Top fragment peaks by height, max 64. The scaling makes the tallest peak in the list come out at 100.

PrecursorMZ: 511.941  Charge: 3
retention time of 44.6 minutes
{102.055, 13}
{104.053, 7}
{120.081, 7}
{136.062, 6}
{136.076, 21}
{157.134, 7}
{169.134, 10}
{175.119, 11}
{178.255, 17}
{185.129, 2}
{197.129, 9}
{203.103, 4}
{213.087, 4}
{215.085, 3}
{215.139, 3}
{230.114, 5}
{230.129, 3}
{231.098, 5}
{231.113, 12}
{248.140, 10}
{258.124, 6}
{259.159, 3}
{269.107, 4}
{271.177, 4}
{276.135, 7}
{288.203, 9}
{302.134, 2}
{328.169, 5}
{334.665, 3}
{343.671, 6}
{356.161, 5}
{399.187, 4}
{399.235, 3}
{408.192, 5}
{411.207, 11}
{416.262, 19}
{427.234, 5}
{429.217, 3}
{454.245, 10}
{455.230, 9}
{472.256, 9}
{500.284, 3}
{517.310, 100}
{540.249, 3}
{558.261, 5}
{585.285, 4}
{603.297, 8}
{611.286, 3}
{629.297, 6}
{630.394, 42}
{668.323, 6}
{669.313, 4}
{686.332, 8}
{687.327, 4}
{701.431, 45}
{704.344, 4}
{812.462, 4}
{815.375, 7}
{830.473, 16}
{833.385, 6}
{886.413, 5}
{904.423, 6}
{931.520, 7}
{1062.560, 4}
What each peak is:
- E immonium, 102.055
- M immonium, 104.053
- F immonium, 120.081
- internal AI-CO, 157.134
- internal PV-CO, 169.134
- y1, 175.119
- internal AI, 185.129
- internal PV, 197.129
- internal TE-CO, 203.103
- internal TE-H2O, 213.087
- internal IT, 215.139
- internal TQ, 230.114
- internal TE, 231.098
- a2, 248.140
- b2-H2O, 258.124
- y4²⁺, 259.159
- y2-NH3, 271.177
- b2, 276.135
- y2, 288.203
- internal TEA, 302.134
- internal PVM, 328.169
- b3-NH3, 356.161
- y3-NH3, 399.235
- y3, 416.262
- internal PVMT, 429.217
- b4-H2O, 454.245
- b4-NH3, 455.230
- b4, 472.256
- y4-NH3, 500.284
- y4, 517.310
- internal PVMTE, 558.261
- b5-H2O, 585.285
- b5, 603.297
- internal PVMTEA, 629.297
- y5, 630.394
- b6-H2O, 686.332
- y6, 701.431
- b6, 704.344
- y7-H2O, 812.462
- b7-H2O, 815.375
- y7, 830.473
- b7, 833.385
- b8-H2O, 886.413
- b8, 904.423
- y8, 931.520
- y9, 1062.560
Call: QFPVMTEAITQIR (99%)
Mods: none
Molecular formula: C68H112N18O20S
Matched intensity: 80%
Cleavages seen: 10 of 12
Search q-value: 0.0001
Source protein: Acyl-CoA dehydrogenase family member 10 (ACAD10, Q6JQN1)
Protein positions: 134-146
Residues the ladder does not order: Q1-F2, P3-V4

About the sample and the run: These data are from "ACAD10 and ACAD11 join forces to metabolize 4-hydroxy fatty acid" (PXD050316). The biological material was derived from Homo sapiens. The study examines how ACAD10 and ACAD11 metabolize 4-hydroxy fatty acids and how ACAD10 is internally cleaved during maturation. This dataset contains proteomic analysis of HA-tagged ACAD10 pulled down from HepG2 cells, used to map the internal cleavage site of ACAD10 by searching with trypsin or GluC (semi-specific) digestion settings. The sample: material: cell lysate affinity pull-down; extract: anti-HA pull-down. Digest: trypsin. Acquisition details: instrument Orbitrap Fusion Lumos, fragmentation HCD.